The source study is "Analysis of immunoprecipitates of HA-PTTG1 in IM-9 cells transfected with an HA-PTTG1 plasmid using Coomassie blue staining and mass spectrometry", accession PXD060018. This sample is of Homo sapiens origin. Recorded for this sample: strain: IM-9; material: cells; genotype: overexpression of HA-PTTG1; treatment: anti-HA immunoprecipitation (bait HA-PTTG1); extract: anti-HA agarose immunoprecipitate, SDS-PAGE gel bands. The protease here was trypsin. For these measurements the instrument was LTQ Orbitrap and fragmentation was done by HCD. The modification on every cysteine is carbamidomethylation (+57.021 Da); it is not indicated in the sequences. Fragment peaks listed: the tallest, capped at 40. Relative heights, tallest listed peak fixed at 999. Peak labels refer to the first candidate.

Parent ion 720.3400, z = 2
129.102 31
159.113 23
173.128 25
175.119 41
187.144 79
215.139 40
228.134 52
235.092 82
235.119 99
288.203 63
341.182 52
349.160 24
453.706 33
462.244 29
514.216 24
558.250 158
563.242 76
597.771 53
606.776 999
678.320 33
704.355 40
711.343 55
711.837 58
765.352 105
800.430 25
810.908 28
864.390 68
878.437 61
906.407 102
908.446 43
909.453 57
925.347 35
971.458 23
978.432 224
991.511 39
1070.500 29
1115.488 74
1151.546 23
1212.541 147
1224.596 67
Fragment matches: 175.12 [y1 +R] | 288.20 [y2 +L] | 704.36 [y6] | 864.39 [y7 +C] | 978.43 [y8 +N] | 1115.49 [y9 +H] | 558.25 [y9^2] | 1212.54 [y10 +P] | 606.78 [y10^2] | 228.13 [b3 +GGI] | 462.24 [b5 +PH] | 597.77 [y10-18^2] | 235.12 [PH internal] | 349.16 [PHN internal]
First choice: GGIPHNCGETELR (0.99)
PTMs: only the fixed ones | Formula: C58H94N20O21S | Calculated mass: 1438.6623 Da | Mass error: +2.2 ppm | Bond coverage: 7 of 12 | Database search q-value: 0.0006 | Protein: DAZ-associated protein 1 (DAZAP1, Q96EP5) | Residues: 118-130 | Neutral mass: 1438.665 Da | Residues the ladder does not order: G1-I3, G8-E11